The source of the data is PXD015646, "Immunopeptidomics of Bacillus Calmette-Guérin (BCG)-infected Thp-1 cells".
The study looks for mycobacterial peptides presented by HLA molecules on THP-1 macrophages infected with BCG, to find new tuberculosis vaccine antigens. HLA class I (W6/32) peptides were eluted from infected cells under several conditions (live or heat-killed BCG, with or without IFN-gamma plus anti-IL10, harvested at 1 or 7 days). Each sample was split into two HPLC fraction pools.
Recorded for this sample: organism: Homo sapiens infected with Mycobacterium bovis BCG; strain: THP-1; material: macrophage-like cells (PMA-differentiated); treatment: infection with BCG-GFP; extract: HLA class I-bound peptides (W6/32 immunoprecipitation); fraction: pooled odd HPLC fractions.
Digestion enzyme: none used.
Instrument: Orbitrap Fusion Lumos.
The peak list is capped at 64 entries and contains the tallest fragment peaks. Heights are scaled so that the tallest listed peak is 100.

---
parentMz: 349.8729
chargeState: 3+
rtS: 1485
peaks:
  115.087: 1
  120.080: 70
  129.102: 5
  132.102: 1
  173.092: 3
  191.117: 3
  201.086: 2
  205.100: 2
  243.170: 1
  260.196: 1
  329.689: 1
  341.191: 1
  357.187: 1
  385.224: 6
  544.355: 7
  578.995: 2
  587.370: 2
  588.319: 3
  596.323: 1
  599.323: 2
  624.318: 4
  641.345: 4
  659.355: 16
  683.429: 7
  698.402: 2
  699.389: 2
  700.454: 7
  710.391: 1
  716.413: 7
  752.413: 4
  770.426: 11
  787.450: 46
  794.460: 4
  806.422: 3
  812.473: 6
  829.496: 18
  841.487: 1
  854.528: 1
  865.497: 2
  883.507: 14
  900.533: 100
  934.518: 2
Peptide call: FAERGARKI
ID confidence: confident
Elemental formula: C46H78N16O12
Error: -1.6 ppm
Explained intensity: 64%
Backbone bonds with an ion: 6 of 8
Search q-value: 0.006
Measured neutral mass: 1046.597 Da
Matched peaks: 132.10 y1, 260.20 y2, 544.36 y5, 700.45 y6, 829.50 y7, 900.53 y8, 243.17 y2-NH3, 683.43 y6-NH3, 812.47 y7-NH3, 883.51 y8-NH3, 191.12 a2, 173.09 internal AE-CO, 201.09 internal AE, 357.19 internal AER, 120.08 imm F